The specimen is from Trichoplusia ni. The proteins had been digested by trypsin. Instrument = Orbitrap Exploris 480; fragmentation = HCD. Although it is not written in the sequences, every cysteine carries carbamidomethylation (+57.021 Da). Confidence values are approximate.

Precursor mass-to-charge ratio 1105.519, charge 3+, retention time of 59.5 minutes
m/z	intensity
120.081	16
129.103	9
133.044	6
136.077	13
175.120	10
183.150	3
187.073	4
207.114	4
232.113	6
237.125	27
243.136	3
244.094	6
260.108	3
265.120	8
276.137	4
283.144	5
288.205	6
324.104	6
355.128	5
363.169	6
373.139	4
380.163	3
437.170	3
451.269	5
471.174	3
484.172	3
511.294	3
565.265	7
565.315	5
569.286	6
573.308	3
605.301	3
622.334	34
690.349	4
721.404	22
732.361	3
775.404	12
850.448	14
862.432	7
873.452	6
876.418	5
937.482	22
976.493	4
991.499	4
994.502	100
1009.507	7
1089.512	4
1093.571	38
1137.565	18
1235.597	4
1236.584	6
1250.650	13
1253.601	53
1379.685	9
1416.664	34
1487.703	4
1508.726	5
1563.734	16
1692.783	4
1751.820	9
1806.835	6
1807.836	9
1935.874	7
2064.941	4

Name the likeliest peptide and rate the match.
TYGDKPISFQIEEGGEFYCVGSEVGNYLR
Confidence in the match: 99%
Other contenders: none

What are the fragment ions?
immonium F 120.081 | immonium C(cam) 133.044 | immonium Y 136.077 | y1 175.120 | internal-EG 187.073 | internal-CV-28 232.113 | a2 237.125 | internal-IE 243.136 | internal-EGG 244.094 | internal-CV 260.108 | b2 265.120 | internal-FQ 276.137 | y2 288.205 | internal-YC 324.104 | internal-SFQ 363.169 | internal-EEGG 373.139 | b4 437.170 | y3 451.269 | internal-FYC 471.174 | b5 565.265 | y4 565.315 | b10^2+ 569.286 | internal-PISFQ 573.308 | y5 622.334 | b12^2+ 690.349 | y6 721.404 | b7 775.404 | y7 850.448 | b8 862.432 | b16^2+ 876.418 | y8 937.482 | y9-18 976.493 | b9-18 991.499 | y9 994.502 | b9 1009.507 | y10 1093.571 | b10 1137.565 | y11-18 1235.597 | y11-17 1236.584 | b11 1250.650 | y11 1253.601 | b12 1379.685 | y12 1416.664 | b13 1508.726 | y13 1563.734 | y14 1692.783 | b16 1751.820 | y16 1806.835 | y16 M+1 1807.836 | y17 1935.874

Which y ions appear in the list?
y1, y2, y3, y4, y5, y6, y7, y8, y9, y10, y11, y12, y13, y14, y16 and y17.

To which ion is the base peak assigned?
m/z 994.502 is y9: the last 9 residues (GSEVGNYLR), charge 1+.